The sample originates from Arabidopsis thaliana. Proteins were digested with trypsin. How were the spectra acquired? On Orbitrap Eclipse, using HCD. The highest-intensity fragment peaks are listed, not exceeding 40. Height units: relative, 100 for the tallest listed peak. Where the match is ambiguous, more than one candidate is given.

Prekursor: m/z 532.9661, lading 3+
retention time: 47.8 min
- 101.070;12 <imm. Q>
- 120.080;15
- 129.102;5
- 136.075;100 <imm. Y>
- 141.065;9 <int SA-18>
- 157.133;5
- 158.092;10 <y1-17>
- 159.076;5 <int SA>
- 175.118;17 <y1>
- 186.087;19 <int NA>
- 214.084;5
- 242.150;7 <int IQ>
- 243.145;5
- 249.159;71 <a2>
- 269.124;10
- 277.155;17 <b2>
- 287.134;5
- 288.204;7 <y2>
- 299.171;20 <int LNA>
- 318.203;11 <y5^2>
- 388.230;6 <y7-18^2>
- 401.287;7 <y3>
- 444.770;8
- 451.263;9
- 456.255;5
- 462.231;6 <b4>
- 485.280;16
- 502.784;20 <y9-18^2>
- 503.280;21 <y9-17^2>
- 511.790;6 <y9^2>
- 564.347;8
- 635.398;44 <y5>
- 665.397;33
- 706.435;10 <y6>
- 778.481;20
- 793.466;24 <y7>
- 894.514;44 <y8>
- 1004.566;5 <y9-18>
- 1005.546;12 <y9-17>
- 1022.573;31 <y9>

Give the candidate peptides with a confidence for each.
* YLNAIQTSAPHLLR (almost certain)

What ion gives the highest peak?
The ion observed at m/z 136.075 is imm. Y. It represents the immonium ion of tyrosine.